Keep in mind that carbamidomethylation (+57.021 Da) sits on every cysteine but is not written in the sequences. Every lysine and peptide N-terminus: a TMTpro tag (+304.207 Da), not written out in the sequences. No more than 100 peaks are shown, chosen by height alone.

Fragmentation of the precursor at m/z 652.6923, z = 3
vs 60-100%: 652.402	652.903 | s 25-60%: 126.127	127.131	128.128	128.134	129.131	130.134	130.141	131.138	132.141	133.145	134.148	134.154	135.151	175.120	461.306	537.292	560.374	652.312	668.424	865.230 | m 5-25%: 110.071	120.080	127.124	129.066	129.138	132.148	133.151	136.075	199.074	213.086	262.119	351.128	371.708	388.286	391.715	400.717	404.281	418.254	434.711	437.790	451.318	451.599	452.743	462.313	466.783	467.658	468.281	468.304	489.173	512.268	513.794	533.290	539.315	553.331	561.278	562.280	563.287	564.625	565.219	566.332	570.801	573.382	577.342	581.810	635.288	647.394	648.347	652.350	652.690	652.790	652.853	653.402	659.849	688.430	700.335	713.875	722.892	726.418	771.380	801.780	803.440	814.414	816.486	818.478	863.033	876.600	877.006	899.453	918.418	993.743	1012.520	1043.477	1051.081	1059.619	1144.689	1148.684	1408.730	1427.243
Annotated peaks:
- y1+, 175.12
- y5+, 700.34
- y6+, 771.38
- y7+, 899.45
- y8+, 1012.52
- y9++, 570.80
- b1+, 404.28
- b2+, 461.31
- b3+, 560.37
- b4+, 688.43
- b5+, 816.49
- parent+++, 652.69
- imm. F, 120.08
- imm. Y, 136.08
- tag reporter, 126.13
- tag reporter, 127.12
- tag reporter, 127.13
- tag reporter, 128.13
- tag reporter, 128.13
- tag reporter, 129.13
- tag reporter, 129.14
- tag reporter, 130.13
- tag reporter, 130.14
- tag reporter, 131.14
- tag reporter, 132.14
- tag reporter, 132.15
- tag reporter, 133.15
- tag reporter, 133.15
- tag reporter, 134.15
- tag reporter, 134.15
- tag reporter, 135.15
- b2+ 13C, 462.31
ID: VGVQQQLQAFNTYR - very strong
Modified residues: only the fixed ones
Monoisotopic mass: 1955.0549 Da
Mass error: +0.1 ppm
Explained intensity: 46%
Bonds covered: 10 of 13
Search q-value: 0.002
Source protein: Spectrin beta chain, non-erythrocytic 1 (SPTBN1, Q01082)
Peptide ends: one end was not made by the enzyme
Residues the ladder does not order: F10-Y13

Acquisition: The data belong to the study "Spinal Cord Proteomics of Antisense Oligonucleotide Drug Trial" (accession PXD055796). Derived from Homo sapiens. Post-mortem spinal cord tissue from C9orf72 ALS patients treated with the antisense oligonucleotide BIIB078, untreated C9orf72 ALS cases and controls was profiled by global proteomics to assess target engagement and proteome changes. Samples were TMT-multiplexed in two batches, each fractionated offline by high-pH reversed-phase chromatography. Recorded for this sample: run type: fraction series; material: spinal cord tissue; extract: high-pH reversed-phase peptide fraction; fraction: 05. Enzymatic digestion was performed using trypsin. Acquisition details: instrument Orbitrap Astral, fragmentation HCD.